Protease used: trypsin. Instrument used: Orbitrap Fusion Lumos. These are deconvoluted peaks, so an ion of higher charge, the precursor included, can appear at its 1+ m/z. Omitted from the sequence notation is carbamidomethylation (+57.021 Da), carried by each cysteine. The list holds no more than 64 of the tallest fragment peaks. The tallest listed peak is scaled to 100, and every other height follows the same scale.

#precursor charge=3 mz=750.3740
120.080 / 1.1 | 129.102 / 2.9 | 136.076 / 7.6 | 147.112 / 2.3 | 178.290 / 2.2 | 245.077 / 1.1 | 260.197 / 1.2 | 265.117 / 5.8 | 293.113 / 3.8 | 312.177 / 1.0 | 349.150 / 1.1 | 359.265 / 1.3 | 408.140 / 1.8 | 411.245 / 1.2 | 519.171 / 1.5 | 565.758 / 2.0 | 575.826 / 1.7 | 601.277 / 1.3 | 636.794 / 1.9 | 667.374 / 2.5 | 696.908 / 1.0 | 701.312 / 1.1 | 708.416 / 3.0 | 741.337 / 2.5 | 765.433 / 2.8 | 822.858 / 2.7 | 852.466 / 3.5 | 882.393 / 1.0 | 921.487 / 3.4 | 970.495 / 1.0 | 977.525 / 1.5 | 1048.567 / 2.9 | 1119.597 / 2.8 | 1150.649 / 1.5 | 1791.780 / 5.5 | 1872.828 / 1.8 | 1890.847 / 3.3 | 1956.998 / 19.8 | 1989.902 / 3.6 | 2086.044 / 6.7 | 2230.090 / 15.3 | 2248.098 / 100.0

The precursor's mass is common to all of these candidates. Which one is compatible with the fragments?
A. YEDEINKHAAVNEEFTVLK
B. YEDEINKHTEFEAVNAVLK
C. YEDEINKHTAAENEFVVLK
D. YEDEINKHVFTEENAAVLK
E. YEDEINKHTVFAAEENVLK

Option C: YEDEINKHTAAENEFVVLK.

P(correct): 99%
Fragment matches: Imm-F at 120.080; y1-18 at 129.102; Imm-Y at 136.076; y1 at 147.112; y2 at 260.197; a2 at 265.117; b2 at 293.113; y3 at 359.265; b3 at 408.140; b4-18 at 519.171; b9(2+) at 565.758; b10(2+) at 601.277; b11(2+) at 636.794; b12(2+) at 701.312; b14(2+) at 822.858; y16(2+) at 921.487; y17-17(2+) at 970.495; y8 at 977.525; y9 at 1048.567; y10 at 1119.597; b15 at 1791.780; b16-18 at 1872.828; b16 at 1890.847; y17 at 1956.998; b17 at 1989.902; y18 at 2086.044